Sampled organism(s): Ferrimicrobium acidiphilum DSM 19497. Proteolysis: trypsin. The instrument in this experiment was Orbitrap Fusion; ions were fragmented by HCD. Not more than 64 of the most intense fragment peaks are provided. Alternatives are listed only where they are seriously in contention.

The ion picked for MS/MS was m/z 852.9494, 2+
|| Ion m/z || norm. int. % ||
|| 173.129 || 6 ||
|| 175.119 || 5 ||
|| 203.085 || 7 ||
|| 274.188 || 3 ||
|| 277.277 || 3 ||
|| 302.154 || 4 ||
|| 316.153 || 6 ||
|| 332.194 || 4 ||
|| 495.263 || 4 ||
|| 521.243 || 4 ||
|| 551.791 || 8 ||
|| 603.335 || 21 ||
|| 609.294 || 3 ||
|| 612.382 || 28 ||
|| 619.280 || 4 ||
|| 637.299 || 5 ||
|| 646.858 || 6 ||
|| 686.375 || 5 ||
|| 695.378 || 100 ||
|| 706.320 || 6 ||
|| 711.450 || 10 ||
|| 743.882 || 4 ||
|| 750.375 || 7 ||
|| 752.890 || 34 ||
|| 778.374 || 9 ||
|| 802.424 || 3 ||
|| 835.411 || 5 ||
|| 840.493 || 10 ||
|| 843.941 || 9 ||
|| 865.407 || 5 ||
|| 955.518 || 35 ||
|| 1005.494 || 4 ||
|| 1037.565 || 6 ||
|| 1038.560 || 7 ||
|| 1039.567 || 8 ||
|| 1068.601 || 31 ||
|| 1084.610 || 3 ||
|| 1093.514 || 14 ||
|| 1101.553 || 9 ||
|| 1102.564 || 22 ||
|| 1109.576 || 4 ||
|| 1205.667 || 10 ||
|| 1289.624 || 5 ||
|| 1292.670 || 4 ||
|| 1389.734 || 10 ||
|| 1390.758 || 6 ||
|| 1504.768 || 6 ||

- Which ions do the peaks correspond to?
  175.119 [y1 +R], 274.188 [y2 +V], 612.382 [y5 +PQI], 711.450 [y6 +V], 840.493 [y7 +E], 955.518 [y8 +D], 1068.601 [y9 +L], 1205.667 [y10 +H], 603.335 [y10++], 646.858 [y11++ +S], 1389.734 [y12 +P], 695.378 [y12++], 1504.768 [y13 +D], 752.890 [y13++], 802.424 [y14++ +V], 316.153 [b3 +TVD], 637.299 [b6 +PSH], 750.375 [b7 +L], 865.407 [b8 +D], 1093.514 [b10 +EV], 686.375 [y12-H2O++], 743.882 [y13-H2O++], 619.280 [b6-H2O], 173.129 [a2], 843.941 [p-H2O++]

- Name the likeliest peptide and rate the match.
  TVDPSHLDEVPQIVR (99%)